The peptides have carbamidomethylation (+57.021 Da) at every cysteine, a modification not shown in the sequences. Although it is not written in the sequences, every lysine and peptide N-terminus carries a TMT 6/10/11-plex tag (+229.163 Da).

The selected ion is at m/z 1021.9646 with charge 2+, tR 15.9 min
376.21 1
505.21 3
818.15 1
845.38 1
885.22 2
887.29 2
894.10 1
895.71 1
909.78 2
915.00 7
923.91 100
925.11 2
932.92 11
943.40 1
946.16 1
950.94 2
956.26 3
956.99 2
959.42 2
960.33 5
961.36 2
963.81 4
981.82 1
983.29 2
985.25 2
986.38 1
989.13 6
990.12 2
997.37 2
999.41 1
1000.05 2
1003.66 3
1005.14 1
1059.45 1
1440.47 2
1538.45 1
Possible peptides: {"KEEDS(ph)S(ph)EDEK": "strong"}
Modified residues: phosphorylation on S5 and phosphorylation on S6
Calculated mass: 2041.9103 Da
Error: +2.1 ppm
Explained intensity: 9%
Backbone bonds with an ion: 3 of 9
Taxon: Mus musculus
Measured neutral mass: 2041.915 Da
Interpreted peaks:
  376.21 y1
  505.21 y2
  960.33 b4
  961.36 b4 isotope
  985.25 y6-H3PO4
  986.38 y6-H3PO4 isotope
  1440.47 b8-H3PO4

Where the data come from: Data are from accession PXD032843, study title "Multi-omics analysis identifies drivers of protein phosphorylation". The sample derives from Mus musculus. Proteins were subjected to digestion with trypsin. Which fragmentation method? CID. MS2 resolution: low (0.5 m/z tolerance).